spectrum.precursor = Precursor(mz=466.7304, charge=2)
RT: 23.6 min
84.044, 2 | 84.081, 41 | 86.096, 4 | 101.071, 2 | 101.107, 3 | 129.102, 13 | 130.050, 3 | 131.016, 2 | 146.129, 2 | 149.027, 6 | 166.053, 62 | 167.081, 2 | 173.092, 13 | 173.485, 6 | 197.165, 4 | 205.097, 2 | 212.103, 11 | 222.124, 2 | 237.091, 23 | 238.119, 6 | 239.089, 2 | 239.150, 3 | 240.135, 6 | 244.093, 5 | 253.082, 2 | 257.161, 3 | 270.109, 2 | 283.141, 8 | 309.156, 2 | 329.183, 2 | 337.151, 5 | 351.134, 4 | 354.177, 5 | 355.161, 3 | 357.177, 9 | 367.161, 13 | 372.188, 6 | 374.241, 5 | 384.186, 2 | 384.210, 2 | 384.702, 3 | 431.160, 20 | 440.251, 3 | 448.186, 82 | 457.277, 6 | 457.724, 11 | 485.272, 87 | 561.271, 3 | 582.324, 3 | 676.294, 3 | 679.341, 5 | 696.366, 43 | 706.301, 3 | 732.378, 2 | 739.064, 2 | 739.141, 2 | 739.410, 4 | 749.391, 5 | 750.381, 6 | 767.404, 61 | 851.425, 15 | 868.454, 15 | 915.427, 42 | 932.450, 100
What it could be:
1) KQDLPNAM[+15.9949] - 99%
PTMs: oxidation on M8
Formula: C38H65N11O14S
Theoretical neutral mass: 931.4433 Da
Mass error: +3.1 ppm
Intensity explained: 80%
Bonds covered: 6 of 7
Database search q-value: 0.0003
Peak assignments: 84.044 immonium Q-NH3, 84.081 immonium K-NH3, 86.096 immonium L/I, 101.071 immonium Q, 101.107 a1, 166.053 y1, 173.092 y2-CH4SO, 212.103 int(PN), 237.091 y2, 239.150 b2-H2O, 240.135 b2-NH3, 244.093 int(QD), 257.161 b2, 283.141 int(PNA), 351.134 y3, 354.177 b3-H2O, 355.161 b3-NH3, 357.177 int(QDL), 372.188 b3, 384.186 y4-CH4SO, 384.210 b7++, 431.160 y4-NH3, 448.186 y4, 457.277 a4, 457.724 parent-H2O++, 485.272 b4, 561.271 y5, 582.324 b5, 676.294 y6, 679.341 b6-NH3, 696.366 b6, 739.410 a7, 749.391 b7-H2O, 750.381 b7-NH3, 767.404 b7, 932.450 parent

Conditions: The sample originates from Homo sapiens. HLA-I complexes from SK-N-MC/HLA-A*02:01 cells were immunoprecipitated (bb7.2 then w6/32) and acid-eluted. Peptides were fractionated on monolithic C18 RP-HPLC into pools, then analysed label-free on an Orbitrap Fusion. Peptides analyzed as is, no protease digest. Note that the instrument was Orbitrap Fusion.